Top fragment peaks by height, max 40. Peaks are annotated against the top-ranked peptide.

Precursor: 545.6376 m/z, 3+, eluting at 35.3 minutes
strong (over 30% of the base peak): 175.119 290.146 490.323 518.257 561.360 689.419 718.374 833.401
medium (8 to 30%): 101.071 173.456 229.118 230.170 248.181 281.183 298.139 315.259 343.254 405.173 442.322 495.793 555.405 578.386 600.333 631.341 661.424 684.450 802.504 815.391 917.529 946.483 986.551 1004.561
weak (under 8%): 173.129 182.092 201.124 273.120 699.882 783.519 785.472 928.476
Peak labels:
immonium Q 101.071
internal-SI-CO 173.129
y(1) 175.119
internal-SI 201.124
internal-LD 229.118
whole tag 230.170
y(2)-NH3 273.120
y(2) 290.146
a(1) 315.259
b(1) 343.254
y(3) 405.173
b(2) 490.323
y(4) 518.257
b(3) 561.360
y(5) 631.341
a(4) 661.424
b(4) 689.419
y(6) 718.374
b(5)-NH3 785.472
b(5) 802.504
y(7)-H2O 815.391
y(7) 833.401
b(6) 917.529
y(8)-H2O 928.476
y(8) 946.483
b(7)-H2O 986.551
b(7) 1004.561
Putative peptide: (+229.16)-IFAQLDSIIDDR - 0.99
PTMs: a TMT 6/10/11-plex tag on the N-terminus | Calculated mass: 1633.8878 Da | Explained intensity: 82% | Backbone bonds with an ion: 11 of 11 | Protein: Lambda-crystallin homolog (CRYL1, Q9Y2S2) | Position in protein: 105-116 | Protein's organism: Homo sapiens | Neutral mass: 1633.891 Da | Order not fixed by the main ion series: none

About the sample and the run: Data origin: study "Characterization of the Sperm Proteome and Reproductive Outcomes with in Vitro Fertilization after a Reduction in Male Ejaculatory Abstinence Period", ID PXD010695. Sample: Homo sapiens. Recorded for this sample: material: sperm from semen; clinical group: normal. The digestion used trypsin. Instrument used: Orbitrap Fusion. Fragmentation used: HCD.